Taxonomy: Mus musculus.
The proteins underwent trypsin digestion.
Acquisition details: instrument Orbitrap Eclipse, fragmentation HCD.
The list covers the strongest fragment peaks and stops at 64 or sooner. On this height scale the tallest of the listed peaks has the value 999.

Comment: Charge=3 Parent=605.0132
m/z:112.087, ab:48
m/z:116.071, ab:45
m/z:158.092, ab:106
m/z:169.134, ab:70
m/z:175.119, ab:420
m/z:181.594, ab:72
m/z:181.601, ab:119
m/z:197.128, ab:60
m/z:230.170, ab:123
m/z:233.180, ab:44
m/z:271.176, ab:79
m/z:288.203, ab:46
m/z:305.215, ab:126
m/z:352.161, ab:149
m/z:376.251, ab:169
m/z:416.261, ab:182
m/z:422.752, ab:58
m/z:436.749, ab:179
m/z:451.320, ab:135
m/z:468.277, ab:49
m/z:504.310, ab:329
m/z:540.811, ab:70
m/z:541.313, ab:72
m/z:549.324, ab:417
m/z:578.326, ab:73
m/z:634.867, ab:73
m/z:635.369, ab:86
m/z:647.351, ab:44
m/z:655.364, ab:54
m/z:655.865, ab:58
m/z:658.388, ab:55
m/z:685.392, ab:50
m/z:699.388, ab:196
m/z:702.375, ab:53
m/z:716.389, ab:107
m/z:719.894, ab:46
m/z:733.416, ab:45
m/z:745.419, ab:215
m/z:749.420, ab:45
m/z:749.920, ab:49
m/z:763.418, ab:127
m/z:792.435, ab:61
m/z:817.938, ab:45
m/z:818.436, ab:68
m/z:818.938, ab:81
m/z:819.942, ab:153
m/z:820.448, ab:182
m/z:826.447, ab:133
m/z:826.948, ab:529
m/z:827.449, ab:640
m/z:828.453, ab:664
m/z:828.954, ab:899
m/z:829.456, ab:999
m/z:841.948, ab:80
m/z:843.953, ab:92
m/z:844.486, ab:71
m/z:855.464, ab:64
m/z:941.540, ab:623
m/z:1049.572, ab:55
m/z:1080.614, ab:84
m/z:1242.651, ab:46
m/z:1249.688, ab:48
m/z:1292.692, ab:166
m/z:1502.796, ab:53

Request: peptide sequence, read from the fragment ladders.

For precursor m/z 605.0132 and charge 3+: neutral mass 1812.018 Da.

y ions: C-terminus first, starting mass water plus a proton (19.018):
y1 175.119: +156.101 = R
y2 288.203: +113.084 = L/I
y3 416.261: +128.058 = Q
y5 658.388: +242.127 = a mass that would fit E + L/I
y6 745.419: +87.031 = S
y7 844.486: +99.067 = V
y8 941.540: +97.054 = P
From the last y ion to the whole peptide (MH+): 871.49 = a stretch that the mass alone does not identify

b series, read from the N-terminus, starting from a proton (1.007):
b1 376.251: +375.244 = A with the terminal +304.21
b2 504.310: +128.059 = Q
b4 716.389: +212.079 = a mass that would fit D + P

From b 716.389, y 941.540 and the neutral mass: 156.10 = R

Sequence with mass gaps: [TMTpro]-AQ[gap 212.079]RPVS[gap 242.127]QLR. L is written for L/I.

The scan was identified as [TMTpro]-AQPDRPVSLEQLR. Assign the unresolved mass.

PD accounts for the 212.079 gap (calc. 212.080).
LE accounts for the 242.127 gap (calc. 242.127).
Its calculated mass is 1812.018 Da, and the precursor gives 1812.018.

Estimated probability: 99%
Identified fragments: imm. R-NH3 at 112.087, y1-NH3 at 158.092, internal-PV-CO at 169.134, y1 at 175.119, internal-PV at 197.128, y2-NH3 at 271.176, y2 at 288.203, whole tag at 305.215, b1 at 376.251, y3 at 416.261, y7²⁺ at 422.752, b5²⁺ at 436.749, b2 at 504.310, y9-NH3²⁺ at 540.811, y9-NH3²⁺ isotope at 541.313, y9²⁺ at 549.324, b8²⁺ at 578.326, b9²⁺ at 634.867, b9²⁺ isotope at 635.369, y11²⁺ at 655.364, y11²⁺ isotope at 655.865, y5 at 658.388, b10²⁺ at 699.388, b4 at 716.389, y6 at 745.419, b11²⁺ at 763.418, y7 at 844.486, b5-NH3 at 855.464, y8 at 941.540, y9-NH3 at 1080.614, y11-NH3 at 1292.692